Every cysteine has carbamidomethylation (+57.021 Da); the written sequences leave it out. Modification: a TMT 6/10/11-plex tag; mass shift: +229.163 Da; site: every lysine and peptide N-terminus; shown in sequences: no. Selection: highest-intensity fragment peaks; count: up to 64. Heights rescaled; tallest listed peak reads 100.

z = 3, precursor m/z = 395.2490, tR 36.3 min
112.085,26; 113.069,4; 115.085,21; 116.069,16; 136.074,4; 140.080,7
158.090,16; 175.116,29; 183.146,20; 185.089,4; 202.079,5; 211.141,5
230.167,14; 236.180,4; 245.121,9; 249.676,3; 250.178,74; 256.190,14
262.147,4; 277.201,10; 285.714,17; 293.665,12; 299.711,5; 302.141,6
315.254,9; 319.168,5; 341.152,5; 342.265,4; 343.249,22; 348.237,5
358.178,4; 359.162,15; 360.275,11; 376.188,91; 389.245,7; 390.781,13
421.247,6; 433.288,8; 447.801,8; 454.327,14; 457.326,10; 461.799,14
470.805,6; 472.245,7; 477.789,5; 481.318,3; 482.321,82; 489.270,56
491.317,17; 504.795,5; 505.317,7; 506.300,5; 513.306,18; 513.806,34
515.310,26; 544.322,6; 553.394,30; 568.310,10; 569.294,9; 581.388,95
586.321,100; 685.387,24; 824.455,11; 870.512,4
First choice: IRVPLGGSR
Probability correct: 99%
Elemental formula: C49[13C]4H95N16[15N]O13; Calculated monoisotopic mass: 1182.7400 Da; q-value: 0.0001; Organism: Mus musculus; Measured neutral mass: 1182.725 Da
Matched peaks: 112.085 [immonium R-NH3], 158.090 [y1-NH3], 175.116 [y1], 183.146 [int(PL-CO)], 202.079 [int(GGS)], 211.141 [int(PL)], 230.167 [cleaved tag], 245.121 [y2-NH3], 250.178 [b2 2+], 262.147 [y2], 293.665 [y6 2+], 299.711 [b3 2+], 302.141 [y3-NH3], 315.254 [a1], 319.168 [y3], 343.249 [b1], 348.237 [b4 2+], 358.178 [y4-H2O], 359.162 [y4-NH3], 376.188 [y4], 389.245 [prec-H2O 3+], 421.247 [y8 2+], 433.288 [b6 2+], 461.799 [b7 2+], 472.245 [y5-NH3], 482.321 [b2-NH3], 489.270 [y5], 505.317 [b8 2+], 568.310 [y6-H2O], 569.294 [y6-NH3], 581.388 [b3-NH3], 586.321 [y6], 685.387 [y7], 824.455 [y8-NH3]

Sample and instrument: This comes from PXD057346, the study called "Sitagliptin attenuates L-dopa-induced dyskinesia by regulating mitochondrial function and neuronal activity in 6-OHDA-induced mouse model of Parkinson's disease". Organism: Mus musculus. Conditions of this sample: run type: fraction series; material: striatum; mixed conditions: vehicle + L-dopa and sitagliptin + L-dopa; fraction: fraction 01. Protease: trypsin. Instrument: Orbitrap Exploris 240, HCD.